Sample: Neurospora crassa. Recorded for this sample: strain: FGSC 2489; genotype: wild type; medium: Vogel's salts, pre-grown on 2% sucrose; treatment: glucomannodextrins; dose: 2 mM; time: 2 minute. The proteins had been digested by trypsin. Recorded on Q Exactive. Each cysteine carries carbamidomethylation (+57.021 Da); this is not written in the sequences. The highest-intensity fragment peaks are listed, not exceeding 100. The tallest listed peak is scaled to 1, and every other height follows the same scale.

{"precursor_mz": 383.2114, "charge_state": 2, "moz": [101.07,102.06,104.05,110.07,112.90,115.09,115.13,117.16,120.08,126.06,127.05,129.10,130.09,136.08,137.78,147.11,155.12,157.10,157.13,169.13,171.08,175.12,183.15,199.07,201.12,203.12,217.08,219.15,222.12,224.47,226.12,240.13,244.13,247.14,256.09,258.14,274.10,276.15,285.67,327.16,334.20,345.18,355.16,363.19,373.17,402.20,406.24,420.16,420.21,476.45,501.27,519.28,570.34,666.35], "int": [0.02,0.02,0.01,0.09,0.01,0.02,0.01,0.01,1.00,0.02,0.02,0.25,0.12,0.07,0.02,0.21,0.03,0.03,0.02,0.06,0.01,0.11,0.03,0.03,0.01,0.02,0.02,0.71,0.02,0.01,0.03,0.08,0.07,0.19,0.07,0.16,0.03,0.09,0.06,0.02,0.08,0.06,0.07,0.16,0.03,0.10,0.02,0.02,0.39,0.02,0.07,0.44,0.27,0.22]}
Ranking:
#1 VFVGSEK, 99%
Elemental formula: C35H56N8O11; Backbone bonds with an ion: 6 of 6; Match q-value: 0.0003; Source protein: H/ACA ribonucleoprotein complex subunit (NCU16757, V5ILY8); Position in protein: 108-114; Species: Neurospora crassa
Marked peaks:
immonium F: 120.08
a2: 219.15
y5: 519.28
y4: 420.21
y1-H2O: 129.10
y6: 666.35
y1: 147.11
b2: 247.14
y3: 363.19
y2-H2O: 258.14
y1-NH3: 130.09
y4-H2O: 402.20
y2: 276.15
internal GSE-H2O: 256.09
internal VGS: 244.13
y5-H2O: 501.27
y3-H2O: 345.18
internal VGS-H2O: 226.12
internal VG: 157.10
internal GSE: 274.10
internal VGSE: 373.17
internal SE-H2O: 199.07
immonium E: 102.06
internal SE: 217.08